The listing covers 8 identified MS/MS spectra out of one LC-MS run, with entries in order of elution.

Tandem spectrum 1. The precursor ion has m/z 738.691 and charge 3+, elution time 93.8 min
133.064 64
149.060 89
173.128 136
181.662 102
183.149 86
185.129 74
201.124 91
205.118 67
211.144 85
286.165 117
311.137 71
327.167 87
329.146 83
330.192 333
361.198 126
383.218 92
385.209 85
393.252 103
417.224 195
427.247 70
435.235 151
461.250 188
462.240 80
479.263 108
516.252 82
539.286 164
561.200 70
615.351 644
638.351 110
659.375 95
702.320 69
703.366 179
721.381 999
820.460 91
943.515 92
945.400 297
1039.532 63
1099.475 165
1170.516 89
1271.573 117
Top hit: LAAEMGEQDPGATPSGSPIVTVS
Match probability: 90%
PTMs: none
Formula: C93H152N24O36S
Explained intensity: 19%
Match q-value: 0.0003
Order not fixed by the main ion series: L1-A2, A3-E4, G6-E7, Q8-D9, P10-G11, P14-T21, V22-S23
Identified fragments: 205.118 -> y2+; 943.515 -> y10+; 185.129 -> b2+; 385.209 -> b4+; 516.252 -> b5+; 702.320 -> b7+; 945.400 -> b9+; 1099.475 -> b11+; 1170.516 -> b12+; 1271.573 -> b13+

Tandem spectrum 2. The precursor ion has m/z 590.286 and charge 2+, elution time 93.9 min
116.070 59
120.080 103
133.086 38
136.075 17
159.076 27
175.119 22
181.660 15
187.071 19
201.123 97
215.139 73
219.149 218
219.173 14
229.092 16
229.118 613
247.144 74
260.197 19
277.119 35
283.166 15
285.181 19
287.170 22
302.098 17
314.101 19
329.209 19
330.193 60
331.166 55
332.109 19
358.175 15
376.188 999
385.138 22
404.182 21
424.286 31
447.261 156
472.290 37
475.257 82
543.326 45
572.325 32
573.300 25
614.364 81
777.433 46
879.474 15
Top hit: DADTYAAPISR
Match probability: 90%
PTMs: none
Formula: C50H78N14O19
Explained intensity: 10%
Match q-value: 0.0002
Order not fixed by the main ion series: D1-A2, P8-S10
Identified fragments: 175.119 -> y1+; 472.290 -> y4+; 543.326 -> y5+; 614.364 -> y6+; 777.433 -> y7+; 187.071 -> b2+; 302.098 -> b3+; 385.138 -> b4-H2O+; 159.076 -> a2+; 136.075 -> imm. Y

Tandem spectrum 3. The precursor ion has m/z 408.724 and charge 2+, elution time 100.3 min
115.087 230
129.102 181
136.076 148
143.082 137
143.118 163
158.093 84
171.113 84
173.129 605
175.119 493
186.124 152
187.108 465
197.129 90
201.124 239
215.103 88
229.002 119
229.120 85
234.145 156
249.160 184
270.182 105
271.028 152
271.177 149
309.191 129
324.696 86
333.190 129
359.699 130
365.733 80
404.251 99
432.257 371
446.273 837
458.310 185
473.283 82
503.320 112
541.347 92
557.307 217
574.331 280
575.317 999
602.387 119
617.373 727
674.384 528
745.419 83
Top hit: NPM(+15.99)IVAR
Match probability: 90%
PTMs: oxidation on M3
Formula: C34H61N11O10S
Explained intensity: 9%
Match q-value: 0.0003
Order not fixed by the main ion series: N1-M3, I4-A6
Identified fragments: 175.119 -> y1+; 458.310 -> y4+; 158.093 -> y1-NH3+; 541.347 -> y5-CH4SO+

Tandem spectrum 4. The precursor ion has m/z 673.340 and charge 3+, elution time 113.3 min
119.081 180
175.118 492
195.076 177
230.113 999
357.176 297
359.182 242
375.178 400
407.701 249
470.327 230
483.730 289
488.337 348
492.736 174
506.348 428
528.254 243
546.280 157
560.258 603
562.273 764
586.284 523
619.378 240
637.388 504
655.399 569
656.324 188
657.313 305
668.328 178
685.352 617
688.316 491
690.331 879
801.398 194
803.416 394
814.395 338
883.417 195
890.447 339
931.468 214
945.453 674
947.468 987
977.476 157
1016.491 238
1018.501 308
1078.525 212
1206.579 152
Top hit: VNANIGNSAVTSSIAEEVDK
Match probability: 90%
PTMs: none
Formula: C83H140N24O34
Explained intensity: 16%
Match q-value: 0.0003
Order not fixed by the main ion series: V1-N7, S8-V10, A15-K20
Identified fragments: 690.331 -> y6+; 803.416 -> y7+; 890.447 -> y8+; 977.476 -> y9+; 1078.525 -> y10+; 668.328 -> y13++; 801.398 -> y16-H2O++

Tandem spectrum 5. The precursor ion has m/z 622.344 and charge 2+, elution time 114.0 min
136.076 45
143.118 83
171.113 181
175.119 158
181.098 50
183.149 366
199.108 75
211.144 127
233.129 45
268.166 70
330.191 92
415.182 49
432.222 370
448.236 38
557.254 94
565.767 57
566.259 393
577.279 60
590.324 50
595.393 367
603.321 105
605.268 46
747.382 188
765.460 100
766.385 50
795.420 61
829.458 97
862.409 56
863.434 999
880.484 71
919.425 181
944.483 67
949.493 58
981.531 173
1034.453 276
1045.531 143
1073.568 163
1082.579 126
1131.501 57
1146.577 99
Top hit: AVPIPYNGSVAR
Match probability: 99%
PTMs: none
Formula: C56H90N16O16
Explained intensity: 38%
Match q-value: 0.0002
Order not fixed by the main ion series: A1-V2, N7-A11
Identified fragments: 175.119 -> y1+; 603.321 -> y6+; 766.385 -> y7+; 863.434 -> y8+; 432.222 -> y8++; 1073.568 -> y10+; 171.113 -> b2+; 268.166 -> b3+; 143.118 -> a2+; 136.076 -> imm. Y

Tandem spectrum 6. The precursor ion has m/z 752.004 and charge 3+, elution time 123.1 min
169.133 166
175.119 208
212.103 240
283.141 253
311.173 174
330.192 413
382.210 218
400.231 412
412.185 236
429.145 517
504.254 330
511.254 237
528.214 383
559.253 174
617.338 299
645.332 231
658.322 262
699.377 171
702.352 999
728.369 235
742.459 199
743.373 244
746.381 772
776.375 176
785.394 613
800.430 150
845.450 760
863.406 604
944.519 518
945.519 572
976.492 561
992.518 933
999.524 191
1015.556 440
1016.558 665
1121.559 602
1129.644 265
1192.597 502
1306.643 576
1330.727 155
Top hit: VC(+57.02)PDLDTC(+57.02)MYTLGGGVDPQR
Match probability: 90%
PTMs: carbamidomethylation on C2 and carbamidomethylation on C8
Formula: C93H148N26O33S3
Explained intensity: 11%
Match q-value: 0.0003
Order not fixed by the main ion series: V1-Y10, T11-L12, G14-D17, P18-Q19
Identified fragments: 175.119 -> y1+; 400.231 -> y3+; 728.369 -> y7+; 785.394 -> y8+; 999.524 -> y10+
Looks chimeric with: VPNAEFVELSNAGR/2 at m/z 751.88, with 311.173 -> b3+; 382.210 -> b4+; 504.254 -> y5+; 511.254 -> b5+; 617.338 -> y6+; 658.322 -> b6+; 746.381 -> y7+; 845.450 -> y8+; 992.518 -> y9+; 1121.559 -> y10+; 1192.597 -> y11+; 1306.643 -> y12+

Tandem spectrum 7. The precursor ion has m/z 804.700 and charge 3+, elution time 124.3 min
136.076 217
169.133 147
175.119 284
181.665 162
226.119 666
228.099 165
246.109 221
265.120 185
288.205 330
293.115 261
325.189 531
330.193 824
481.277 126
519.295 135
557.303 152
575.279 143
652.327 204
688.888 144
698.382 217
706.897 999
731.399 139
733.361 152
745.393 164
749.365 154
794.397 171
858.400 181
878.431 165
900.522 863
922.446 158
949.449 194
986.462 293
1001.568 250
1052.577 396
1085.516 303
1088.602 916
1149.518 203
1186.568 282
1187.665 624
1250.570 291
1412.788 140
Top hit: NTVEIVSGIC(+57.02)EC(+57.02)TAEAM(+15.99)QDLR
Match probability: 90%
PTMs: carbamidomethylation on C10, carbamidomethylation on C12 and oxidation on M17
Formula: C96H162N28O38S3
Explained intensity: 11%
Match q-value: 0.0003
Order not fixed by the main ion series: T2-I5, V6-T13, A14-E15, A16-D19
Identified fragments: 175.119 -> y1+; 288.205 -> y2+; 749.365 -> y6+; 949.449 -> y8+; 1149.518 -> y20++; 557.303 -> b5+

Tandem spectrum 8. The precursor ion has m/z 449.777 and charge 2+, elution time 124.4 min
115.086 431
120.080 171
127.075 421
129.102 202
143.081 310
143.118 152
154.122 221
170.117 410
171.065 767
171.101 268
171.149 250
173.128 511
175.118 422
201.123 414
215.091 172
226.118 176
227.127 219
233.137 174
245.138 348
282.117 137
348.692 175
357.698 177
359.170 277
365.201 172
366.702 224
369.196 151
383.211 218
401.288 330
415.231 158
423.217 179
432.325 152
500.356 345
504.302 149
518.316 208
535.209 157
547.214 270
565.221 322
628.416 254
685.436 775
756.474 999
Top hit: AAAGQVLLR
Match probability: 99%
PTMs: none
Formula: C39H71N13O11
Explained intensity: 33%
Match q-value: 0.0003
Order not fixed by the main ion series: none
Identified fragments: 175.118 -> y1+; 401.288 -> y3+; 500.356 -> y4+; 628.416 -> y5+; 685.436 -> y6+; 756.474 -> y7+; 143.081 -> b2+; 115.086 -> a2+

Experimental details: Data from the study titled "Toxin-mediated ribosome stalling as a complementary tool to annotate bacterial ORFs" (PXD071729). This one is from Mycobacterium tuberculosis H37Rv. The protease used was trypsin. The mass spectrometer used for acquisition was Orbitrap Eclipse.